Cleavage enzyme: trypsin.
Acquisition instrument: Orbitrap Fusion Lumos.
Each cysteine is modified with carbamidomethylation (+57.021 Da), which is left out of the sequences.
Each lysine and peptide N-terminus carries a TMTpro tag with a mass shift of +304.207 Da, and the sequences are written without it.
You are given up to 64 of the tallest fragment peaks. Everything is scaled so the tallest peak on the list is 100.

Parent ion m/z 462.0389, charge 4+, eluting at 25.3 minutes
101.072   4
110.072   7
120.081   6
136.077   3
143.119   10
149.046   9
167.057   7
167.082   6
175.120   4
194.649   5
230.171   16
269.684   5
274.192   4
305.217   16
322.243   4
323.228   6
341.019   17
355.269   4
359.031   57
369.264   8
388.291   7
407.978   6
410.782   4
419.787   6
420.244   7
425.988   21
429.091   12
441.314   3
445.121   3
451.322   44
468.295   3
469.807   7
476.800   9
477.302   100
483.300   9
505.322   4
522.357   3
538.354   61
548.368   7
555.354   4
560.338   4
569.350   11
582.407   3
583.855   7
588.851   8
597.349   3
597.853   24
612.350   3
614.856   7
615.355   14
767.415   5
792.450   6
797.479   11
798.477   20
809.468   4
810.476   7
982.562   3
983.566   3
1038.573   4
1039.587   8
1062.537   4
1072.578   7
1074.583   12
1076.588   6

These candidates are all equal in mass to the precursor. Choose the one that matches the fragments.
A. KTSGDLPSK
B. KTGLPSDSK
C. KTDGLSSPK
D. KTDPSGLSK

It is D, KTDPSGLSK. Matched b and y ions by option: 5 for A, 5 for B, 5 for C and 8 for D.

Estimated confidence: 99%
Labelled peaks:
  451.322 y1 +K
  538.354 y2 +S
  269.684 y2++
  369.264 b1++ +K
  419.787 b2++ +T
  477.302 b3++ +D
  569.350 b5++ +PS
  597.853 b6++ +G
  410.782 b2-H2O++
  468.295 b3-H2O++
  560.338 b5-H2O++
  588.851 b6-H2O++
  305.217 intact tag